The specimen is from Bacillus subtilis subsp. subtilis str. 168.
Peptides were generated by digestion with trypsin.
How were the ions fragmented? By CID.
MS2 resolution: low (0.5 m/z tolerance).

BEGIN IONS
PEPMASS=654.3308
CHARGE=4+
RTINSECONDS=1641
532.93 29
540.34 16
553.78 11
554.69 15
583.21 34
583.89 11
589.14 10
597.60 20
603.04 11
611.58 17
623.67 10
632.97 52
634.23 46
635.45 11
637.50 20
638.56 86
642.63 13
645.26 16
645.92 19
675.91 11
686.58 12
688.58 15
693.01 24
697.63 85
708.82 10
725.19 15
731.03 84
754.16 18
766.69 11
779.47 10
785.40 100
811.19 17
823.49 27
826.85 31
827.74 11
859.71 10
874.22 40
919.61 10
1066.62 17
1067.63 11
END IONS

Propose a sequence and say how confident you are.
M[Oxidation]NYNIRGENIEVTPALKDHVER
ID confidence: 99%

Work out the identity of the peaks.
y4 540.34, y9(2+) 532.93, y11(2+) 632.97, y12(2+) 697.63, y13(2+) 754.16, y14(2+) 811.19, y19(3+) 731.03, y20(3+) 785.40, b10(2+) 611.58, b11(2+) 675.91, b5-18 634.23